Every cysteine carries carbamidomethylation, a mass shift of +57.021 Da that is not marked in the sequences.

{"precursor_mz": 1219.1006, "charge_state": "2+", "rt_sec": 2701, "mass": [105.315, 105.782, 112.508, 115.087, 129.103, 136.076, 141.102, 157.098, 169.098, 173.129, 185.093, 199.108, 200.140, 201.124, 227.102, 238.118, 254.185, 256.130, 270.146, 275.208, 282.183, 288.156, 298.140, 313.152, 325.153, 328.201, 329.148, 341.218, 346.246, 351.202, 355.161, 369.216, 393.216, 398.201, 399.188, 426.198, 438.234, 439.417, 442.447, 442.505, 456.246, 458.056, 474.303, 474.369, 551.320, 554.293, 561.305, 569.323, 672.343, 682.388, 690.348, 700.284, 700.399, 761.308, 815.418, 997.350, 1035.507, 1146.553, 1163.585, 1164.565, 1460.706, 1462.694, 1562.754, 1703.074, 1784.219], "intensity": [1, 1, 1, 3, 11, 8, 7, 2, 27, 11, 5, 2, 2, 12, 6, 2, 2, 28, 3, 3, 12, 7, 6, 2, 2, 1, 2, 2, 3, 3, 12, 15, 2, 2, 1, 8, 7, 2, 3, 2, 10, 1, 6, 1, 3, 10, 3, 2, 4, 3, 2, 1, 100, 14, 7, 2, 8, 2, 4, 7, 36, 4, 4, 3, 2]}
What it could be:
- SISPALSGYTPAEGAGYDPEQAKK, probability 0.99
Modified residues: none
Theoretical neutral mass: 2436.1809 Da
Intensity explained: 83%
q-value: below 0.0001
Neutral mass: 2436.187 Da
Order taken from the database: S1-I2, P4-A5, S7-T10, P11-E13, G14-A15, G16-Y17, P19-E20
Fragment annotation:
275.208 y2
346.246 y3
474.303 y4
700.399 y6
815.418 y7
1035.507 y9
1163.585 y11
1460.706 y14
201.124 b2
288.156 b3
456.246 b5
569.323 b6
129.103 y1-H2O
682.388 y6-H2O
1146.553 y11-NH3
270.146 b3-H2O
438.234 b5-H2O
551.320 b6-H2O
173.129 a2
141.102 PA-CO internal
157.098 SP-CO internal
169.098 PA internal
185.093 SP internal
199.108 TP internal
200.140 AK internal
227.102 PE internal
238.118 SPA-H2O internal
256.130 SPA internal
282.183 PAL internal
298.140 PAE internal
328.201 QAK internal
329.148 EQA internal
355.161 PEQ internal
369.216 ISPA internal
399.188 TPAE internal
426.198 PEQA internal
554.293 PEQAK internal
136.076 immonium Y

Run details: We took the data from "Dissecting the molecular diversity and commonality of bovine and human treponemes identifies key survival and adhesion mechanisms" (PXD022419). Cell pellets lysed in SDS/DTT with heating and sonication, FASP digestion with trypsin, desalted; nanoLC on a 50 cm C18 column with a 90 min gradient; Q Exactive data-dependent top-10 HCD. Sample conditions: material: cell pellet. Cleaved with trypsin. Spectra from Q Exactive.